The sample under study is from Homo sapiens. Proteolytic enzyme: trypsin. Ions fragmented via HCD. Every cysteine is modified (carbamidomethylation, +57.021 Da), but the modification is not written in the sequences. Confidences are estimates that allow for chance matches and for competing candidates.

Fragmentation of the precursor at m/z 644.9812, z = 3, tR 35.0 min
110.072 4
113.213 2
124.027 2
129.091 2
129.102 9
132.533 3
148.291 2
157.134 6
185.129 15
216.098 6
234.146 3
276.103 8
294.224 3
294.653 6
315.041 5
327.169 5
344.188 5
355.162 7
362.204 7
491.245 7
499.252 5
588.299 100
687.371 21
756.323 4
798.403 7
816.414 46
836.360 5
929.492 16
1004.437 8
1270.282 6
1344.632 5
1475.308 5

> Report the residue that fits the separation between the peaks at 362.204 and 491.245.
The residue matching the gap of 129.041 is glutamate (E), residue mass 129.043.

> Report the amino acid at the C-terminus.
K = lysine.

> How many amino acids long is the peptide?
17 amino acid residues.

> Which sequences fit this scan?
LAAENTEM(ox)QIEVPEQSK, 99%

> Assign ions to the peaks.
234.146,y2
362.204,y3
491.245,y4
588.299,y5
294.653,y5(2+)
687.371,y6
344.188,y6(2+)
816.414,y7
929.492,y8
185.129,b2
499.252,b5
1004.437,b9
129.102,y1-H2O
798.403,y7-H2O
157.134,a2
216.098,NT internal
276.103,M(ox)Q internal
355.162,PEQ internal

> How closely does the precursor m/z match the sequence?
m/z calculated: 644.9788. Resulting error: +3.7 ppm.